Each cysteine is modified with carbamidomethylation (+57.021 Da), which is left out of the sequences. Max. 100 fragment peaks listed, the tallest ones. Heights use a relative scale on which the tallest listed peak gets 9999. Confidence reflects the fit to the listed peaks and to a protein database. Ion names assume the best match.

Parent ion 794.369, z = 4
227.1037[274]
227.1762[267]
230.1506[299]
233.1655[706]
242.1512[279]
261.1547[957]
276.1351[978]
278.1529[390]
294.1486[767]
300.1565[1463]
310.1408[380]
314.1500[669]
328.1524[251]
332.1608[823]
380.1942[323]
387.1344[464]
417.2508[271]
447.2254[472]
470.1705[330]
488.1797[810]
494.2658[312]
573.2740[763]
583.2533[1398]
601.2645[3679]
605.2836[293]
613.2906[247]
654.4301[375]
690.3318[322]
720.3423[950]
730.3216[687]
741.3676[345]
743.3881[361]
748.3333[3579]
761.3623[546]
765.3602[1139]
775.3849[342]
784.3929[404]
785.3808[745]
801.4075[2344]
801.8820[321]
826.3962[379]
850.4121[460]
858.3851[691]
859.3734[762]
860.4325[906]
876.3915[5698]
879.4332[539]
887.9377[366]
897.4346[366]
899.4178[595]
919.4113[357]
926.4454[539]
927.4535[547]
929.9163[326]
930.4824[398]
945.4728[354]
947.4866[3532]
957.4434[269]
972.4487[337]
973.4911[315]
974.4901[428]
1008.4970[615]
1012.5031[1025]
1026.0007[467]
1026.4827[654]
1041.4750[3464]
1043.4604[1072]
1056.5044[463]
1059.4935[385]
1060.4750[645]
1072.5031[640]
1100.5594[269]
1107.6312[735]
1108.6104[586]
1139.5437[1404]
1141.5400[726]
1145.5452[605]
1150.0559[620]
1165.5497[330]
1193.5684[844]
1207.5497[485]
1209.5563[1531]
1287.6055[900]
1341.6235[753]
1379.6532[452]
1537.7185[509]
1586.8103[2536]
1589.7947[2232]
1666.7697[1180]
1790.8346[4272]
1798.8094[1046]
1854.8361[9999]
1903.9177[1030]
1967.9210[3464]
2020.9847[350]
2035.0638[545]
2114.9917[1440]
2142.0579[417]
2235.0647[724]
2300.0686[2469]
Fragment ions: 294.1486 [y2 +M[Oxidation]K] | 741.3676 [y6] | 1072.5031 [y9 +ETT] | 1209.5563 [y10 +H] | 605.2836 [y10^2] | 1379.6532 [y12 +GI] | 690.3318 [y12^2] | 1537.7185 [y14 +SA] | 1666.7697 [y15 +E] | 899.4178 [y16^2 +M] | 1854.8361 [y17 +G] | 1967.9210 [y18 +I] | 2114.9917 [y19 +F] | 1150.0559 [y21^2 +PS] | 1287.6055 [y23^2 +FQ] | 387.1344 [b3 +CPE] | 488.1797 [b4 +T] | 601.2645 [b5 +L] | 748.3333 [b6 +F] | 876.3915 [b7 +Q] | 1060.4750 [b9 +PS] | 1207.5497 [b10 +F] | 230.1506 [y2-CH4SO] | 276.1351 [y2-H2O] | 447.2254 [y4-NH3] | 1008.4970 [y9-CH4SO] | 1790.8346 [y17-CH4SO] | 919.4113 [y17-NH3^2] | 1903.9177 [y18-CH4SO] | 2235.0647 [y21-CH4SO] | 1141.5400 [y21-NH3^2] | 470.1705 [b4-H2O] | 583.2533 [b5-H2O] | 730.3216 [b6-H2O] | 858.3851 [b7-H2O] | 859.3734 [b7-NH3] | 1043.4604 [b9-NH3] | 573.2740 [a5] | 720.3423 [a6] | 227.1037 [internal PE] | 242.1512 [internal AGI] | 310.1408 [internal PET-H2O] | 314.1500 [internal PSF-H2O] | 328.1524 [internal PET] | 332.1608 [internal PSF] | 380.1942 [internal IHE]
Proposed peptide: CPETLFQPSFIGMESAGIHETTYNGIM[Oxidation]K (more likely than not, 65%); or CPETLFQPSFIGMESAGIHETAYNSIM[Oxidation]K (less likely, 35%)
More than one peptide fits the precursor and some of the fragments.
Precursor neutral mass: 3173.447 Da

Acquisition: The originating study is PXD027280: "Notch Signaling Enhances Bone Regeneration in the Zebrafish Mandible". This sample is of Danio rerio origin. Homogenized mandible tissue protein (200 µg) digested by FASP with LysC and trypsin, C18 desalted; nanoUPLC 180 min reversed-phase gradient on Q Exactive HF, positive ESI, Top15 data-dependent HCD. Sample details: material: regenerating mandible tissue. Proteolysis was carried out with trypsin. Measurements were performed with Q Exactive HF as the instrument. Multiply charged fragments may be listed at their singly charged m/z, since the data were charge-deconvoluted.